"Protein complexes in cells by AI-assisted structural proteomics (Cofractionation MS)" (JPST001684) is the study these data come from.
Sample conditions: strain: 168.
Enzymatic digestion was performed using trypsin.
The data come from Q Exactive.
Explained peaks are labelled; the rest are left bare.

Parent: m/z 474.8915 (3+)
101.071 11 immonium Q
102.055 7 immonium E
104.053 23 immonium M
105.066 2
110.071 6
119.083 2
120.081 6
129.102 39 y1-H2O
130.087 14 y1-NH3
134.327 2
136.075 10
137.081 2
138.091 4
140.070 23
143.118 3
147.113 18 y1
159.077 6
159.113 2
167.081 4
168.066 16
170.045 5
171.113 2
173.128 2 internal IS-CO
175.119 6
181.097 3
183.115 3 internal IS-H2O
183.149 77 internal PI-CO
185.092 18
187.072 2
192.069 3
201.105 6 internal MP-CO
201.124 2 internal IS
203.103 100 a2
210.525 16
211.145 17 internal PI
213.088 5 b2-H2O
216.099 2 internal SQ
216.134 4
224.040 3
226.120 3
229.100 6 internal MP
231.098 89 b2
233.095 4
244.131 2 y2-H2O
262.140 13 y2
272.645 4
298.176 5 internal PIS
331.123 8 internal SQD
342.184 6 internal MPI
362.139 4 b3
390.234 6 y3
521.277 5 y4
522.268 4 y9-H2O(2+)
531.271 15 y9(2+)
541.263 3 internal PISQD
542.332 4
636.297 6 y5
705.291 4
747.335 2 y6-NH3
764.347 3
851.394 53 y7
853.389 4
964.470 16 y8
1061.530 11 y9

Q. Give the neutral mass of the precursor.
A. In daltons, 1421.653, from (m/z − 1.00728) × 3.

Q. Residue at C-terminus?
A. Lysine [K].

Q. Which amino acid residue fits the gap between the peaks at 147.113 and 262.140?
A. Gap 115.027: aspartate (D), residue mass 115.027.

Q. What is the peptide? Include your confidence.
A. TEMPISQDMKDK (99%)

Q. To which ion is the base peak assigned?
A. m/z 203.103 is assigned as a2, that is, the first 2 residues (TE), charge 1+, minus CO.

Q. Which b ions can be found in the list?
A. b2 and b3.

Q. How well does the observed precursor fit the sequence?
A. Expected m/z 474.8916; deviation -0.3 ppm.

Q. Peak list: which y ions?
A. y1, y2, y3, y4, y5, y7, y8 and y9.